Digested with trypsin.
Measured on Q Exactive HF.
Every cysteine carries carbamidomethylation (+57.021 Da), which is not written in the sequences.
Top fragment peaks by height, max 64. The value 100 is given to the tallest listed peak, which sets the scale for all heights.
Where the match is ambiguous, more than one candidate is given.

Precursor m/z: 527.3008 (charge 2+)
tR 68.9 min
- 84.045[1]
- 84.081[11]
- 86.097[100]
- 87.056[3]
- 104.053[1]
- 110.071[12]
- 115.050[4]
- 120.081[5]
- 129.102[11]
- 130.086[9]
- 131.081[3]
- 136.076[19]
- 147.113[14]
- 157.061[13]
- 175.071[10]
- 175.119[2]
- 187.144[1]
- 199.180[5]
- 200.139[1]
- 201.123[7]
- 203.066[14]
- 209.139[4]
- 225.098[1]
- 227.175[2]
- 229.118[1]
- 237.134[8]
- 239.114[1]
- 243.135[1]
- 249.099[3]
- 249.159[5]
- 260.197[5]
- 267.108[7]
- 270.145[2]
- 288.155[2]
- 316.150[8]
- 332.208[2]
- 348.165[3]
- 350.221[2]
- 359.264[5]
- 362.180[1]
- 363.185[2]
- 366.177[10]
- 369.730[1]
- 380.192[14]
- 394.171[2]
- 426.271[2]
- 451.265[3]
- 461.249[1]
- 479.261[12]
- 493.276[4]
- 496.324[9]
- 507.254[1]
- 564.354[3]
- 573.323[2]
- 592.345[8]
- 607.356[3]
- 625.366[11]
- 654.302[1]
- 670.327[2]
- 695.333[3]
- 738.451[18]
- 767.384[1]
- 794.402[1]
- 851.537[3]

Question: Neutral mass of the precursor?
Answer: 1052.587 Da, where the mass equals 2 times (m/z − 1.00728).

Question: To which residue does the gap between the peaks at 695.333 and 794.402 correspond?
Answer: A gap of 99.069 fits valine (V), residue mass 99.068.

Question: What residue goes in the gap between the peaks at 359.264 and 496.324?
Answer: Difference 137.060, in line with histidine (H) (residue mass 137.059).

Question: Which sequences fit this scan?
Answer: SDILEHVLK
Probability correct: 0.99

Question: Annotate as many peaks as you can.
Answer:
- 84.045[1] [imm E-H2O]
- 84.081[11] [imm K-NH3]
- 86.097[100] [imm L/I]
- 87.056[3] [unassigned]
- 104.053[1] [unassigned]
- 110.071[12] [imm H]
- 115.050[4] [unassigned]
- 120.081[5] [unassigned]
- 129.102[11] [y1-H2O]
- 130.086[9] [y1-NH3]
- 131.081[3] [unassigned]
- 136.076[19] [unassigned]
- 147.113[14] [y1]
- 157.061[13] [unassigned]
- 175.071[10] [a2]
- 175.119[2] [unassigned]
- 187.144[1] [unassigned]
- 199.180[5] [int IL-CO]
- 200.139[1] [unassigned]
- 201.123[7] [int DI-CO]
- 203.066[14] [b2]
- 209.139[4] [int HV-CO]
- 225.098[1] [unassigned]
- 227.175[2] [int IL]
- 229.118[1] [int DI]
- 237.134[8] [int HV]
- 239.114[1] [int EH-CO]
- 243.135[1] [int LE]
- 249.099[3] [int EH-H2O]
- 249.159[5] [unassigned]
- 260.197[5] [y2]
- 267.108[7] [int EH]
- 270.145[2] [unassigned]
- 288.155[2] [a3]
- 316.150[8] [b3]
- 332.208[2] [unassigned]
- 348.165[3] [int EHV-H2O]
- 350.221[2] [int HVL]
- 359.264[5] [y3]
- 362.180[1] [int LEH-H2O]
- 363.185[2] [unassigned]
- 366.177[10] [int EHV]
- 369.730[1] [y6²⁺]
- 380.192[14] [int LEH]
- 394.171[2] [unassigned]
- 426.271[2] [y7²⁺]
- 451.265[3] [unassigned]
- 461.249[1] [unassigned]
- 479.261[12] [int LEHV]
- 493.276[4] [int ILEH]
- 496.324[9] [y4]
- 507.254[1] [unassigned]
- 564.354[3] [unassigned]
- 573.323[2] [unassigned]
- 592.345[8] [unassigned]
- 607.356[3] [y5-H2O]
- 625.366[11] [y5]
- 654.302[1] [unassigned]
- 670.327[2] [unassigned]
- 695.333[3] [b6]
- 738.451[18] [y6]
- 767.384[1] [unassigned]
- 794.402[1] [b7]
- 851.537[3] [y7]

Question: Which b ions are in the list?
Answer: b2, b3, b6 and b7.

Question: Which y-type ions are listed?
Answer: y1, y2, y3, y4, y5, y6 and y7.